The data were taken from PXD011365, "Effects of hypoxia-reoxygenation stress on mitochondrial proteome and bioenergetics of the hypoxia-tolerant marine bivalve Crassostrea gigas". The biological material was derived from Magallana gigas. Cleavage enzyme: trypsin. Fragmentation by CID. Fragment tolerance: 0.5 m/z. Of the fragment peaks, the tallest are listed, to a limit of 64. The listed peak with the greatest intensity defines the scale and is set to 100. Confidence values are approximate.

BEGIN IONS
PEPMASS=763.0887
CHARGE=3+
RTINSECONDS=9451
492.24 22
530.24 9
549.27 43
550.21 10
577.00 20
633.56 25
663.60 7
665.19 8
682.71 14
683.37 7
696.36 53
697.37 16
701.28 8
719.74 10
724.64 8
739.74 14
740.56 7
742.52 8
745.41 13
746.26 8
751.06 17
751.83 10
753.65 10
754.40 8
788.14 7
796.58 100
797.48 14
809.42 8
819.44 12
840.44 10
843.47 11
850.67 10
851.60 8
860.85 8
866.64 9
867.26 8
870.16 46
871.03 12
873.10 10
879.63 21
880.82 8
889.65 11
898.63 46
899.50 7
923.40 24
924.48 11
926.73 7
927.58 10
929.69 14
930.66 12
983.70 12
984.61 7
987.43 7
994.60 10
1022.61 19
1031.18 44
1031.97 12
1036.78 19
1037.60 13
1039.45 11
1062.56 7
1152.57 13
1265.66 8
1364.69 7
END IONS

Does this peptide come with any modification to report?
Yes, namely oxidation on M20.

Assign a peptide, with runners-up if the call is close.
LITSDPNVQAILVNIFGGIM(+15.99)R [confident, 99%]

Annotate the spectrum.
492.24: y4, 530.24: b5, 549.27: y5, 550.21: y5 13C, 577.00: b11++, 633.56: b12++, 683.37: b13++, 696.36: y6, 697.37: y6 13C, 724.64: y13++, 796.58: b15++, 809.42: y7, 840.44: b8, 870.16: b16++, 879.63: y16++, 889.65: b17-H2O++, 898.63: b17++, 923.40: y8, 924.48: y8 13C, 983.70: b19++, 1022.61: y9, 1031.18: y19++, 1039.45: b10, 1152.57: b11, 1265.66: b12, 1364.69: b13

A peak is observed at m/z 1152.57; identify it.
m/z 1152.57: b11, the first 11 residues (LITSDPNVQAI), charge 1+.

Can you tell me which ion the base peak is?
The identity of the m/z 796.58 peak is b15++: the first 15 residues (LITSDPNVQAILVNI), charge 2+.